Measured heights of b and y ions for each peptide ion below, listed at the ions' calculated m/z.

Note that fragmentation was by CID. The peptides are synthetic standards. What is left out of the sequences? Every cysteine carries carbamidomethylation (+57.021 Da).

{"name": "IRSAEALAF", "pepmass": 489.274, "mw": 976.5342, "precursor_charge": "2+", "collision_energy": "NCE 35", "data": [[166.086,319,"y1"],[237.123,300,"y2"],[270.192,15,"b2"],[279.156,1,"b5²⁺"],[314.674,5,"b6²⁺"],[350.207,99,"y3"],[357.224,15,"b3"],[371.216,111,"b7²⁺"],[406.735,1000,"b8²⁺"],[421.245,27,"y4"],[428.262,10,"b4"],[550.287,4,"y5"],[557.304,47,"b5"],[621.324,2,"y6"],[628.341,98,"b6"],[708.356,11,"y7"],[741.425,543,"b7"],[812.462,786,"b8"],[864.457,1,"y8"]]}

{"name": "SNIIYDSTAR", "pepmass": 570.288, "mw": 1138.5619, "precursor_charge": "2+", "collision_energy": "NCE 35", "data": [[175.119,21,"y1"],[202.082,230,"b2"],[246.156,21,"y2"],[275.135,1,"y5²⁺"],[315.166,422,"b3"],[347.204,72,"y3"],[356.667,4,"y6²⁺"],[413.209,7,"y7²⁺"],[428.250,312,"b4"],[434.236,121,"y4"],[469.751,66,"y8²⁺"],[549.263,236,"y5"],[591.314,97,"b5"],[706.341,80,"b6"],[712.326,1000,"y6"],[793.373,58,"b7"],[825.410,794,"y7"],[894.420,24,"b8"],[938.494,180,"y8"],[965.457,19,"b9"]]}

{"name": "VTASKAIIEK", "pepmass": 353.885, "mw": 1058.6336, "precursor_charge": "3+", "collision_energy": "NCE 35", "data": [[147.113,176,"y1"],[195.123,61,"y3²⁺"],[201.123,236,"b2"],[244.147,25,"b5²⁺"],[276.155,197,"y2"],[279.666,21,"b6²⁺"],[287.184,55,"y5²⁺"],[336.208,113,"b7²⁺"],[359.193,9,"b4"],[389.239,133,"y3"],[392.750,54,"b8²⁺"],[394.747,111,"y7²⁺"],[430.266,1000,"y8²⁺"],[457.271,202,"b9²⁺"],[480.790,851,"y9²⁺"],[487.287,58,"b5"],[502.324,46,"y4"],[558.325,43,"b6"],[573.361,15,"y5"],[671.409,29,"b7"],[784.493,8,"b8"],[913.535,2,"b9"]]}

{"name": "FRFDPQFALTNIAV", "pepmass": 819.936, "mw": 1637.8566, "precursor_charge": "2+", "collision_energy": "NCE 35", "data": [[302.207,5,"y3"],[304.177,10,"b2"],[416.250,8,"y4"],[451.245,6,"b3"],[469.730,2,"b7²⁺"],[505.248,8,"b8²⁺"],[517.298,31,"y5"],[561.790,41,"b9²⁺"],[566.272,120,"b4"],[612.314,35,"b10²⁺"],[630.382,54,"y6"],[663.325,4,"b5"],[669.336,117,"b11²⁺"],[701.419,26,"y7"],[725.878,1000,"b12²⁺"],[746.401,5,"y13²⁺"],[761.396,712,"b13²⁺"],[791.383,47,"b6"],[848.488,15,"y8"],[938.452,99,"b7"],[976.546,3,"y9"],[1009.489,129,"b8"],[1073.599,72,"y10"],[1122.573,163,"b9"],[1188.626,4,"y11"],[1223.621,61,"b10"],[1335.694,7,"y12"],[1337.664,46,"b11"],[1450.748,15,"b12"],[1521.785,1,"b13"]]}

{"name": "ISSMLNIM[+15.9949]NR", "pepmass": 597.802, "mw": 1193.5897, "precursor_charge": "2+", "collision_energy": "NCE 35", "data": [[175.119,70,"y1"],[201.123,99,"b2"],[288.155,106,"b3"],[289.162,181,"y2"],[332.166,48,"y5²⁺"],[388.708,93,"y6²⁺"],[419.196,278,"b4"],[436.197,688,"y3"],[454.228,95,"y7²⁺"],[497.744,588,"y8²⁺"],[532.280,328,"b5"],[541.260,342,"y9²⁺"],[549.281,437,"y4"],[646.323,160,"b6"],[663.324,1000,"y5"],[759.407,189,"b7"],[776.408,692,"y6"],[906.442,101,"b8"],[907.449,186,"y7"],[994.481,394,"y8"],[1020.485,80,"b9"],[1081.513,104,"y9"]]}

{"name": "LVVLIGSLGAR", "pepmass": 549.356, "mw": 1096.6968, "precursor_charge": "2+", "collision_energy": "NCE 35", "data": [[175.119,23,"y1"],[213.160,141,"b2"],[246.156,107,"y2"],[303.178,309,"y3"],[312.228,139,"b3"],[337.203,3,"y7²⁺"],[393.745,8,"y8²⁺"],[416.262,95,"y4"],[425.312,319,"b4"],[443.279,117,"y9²⁺"],[503.294,193,"y5"],[538.396,649,"b5"],[560.315,1000,"y6"],[595.418,164,"b6"],[673.399,372,"y7"],[682.450,69,"b7"],[786.483,214,"y8"],[795.534,178,"b8"],[852.555,126,"b9"],[885.552,302,"y9"],[923.592,39,"b10"],[984.620,12,"y10"]]}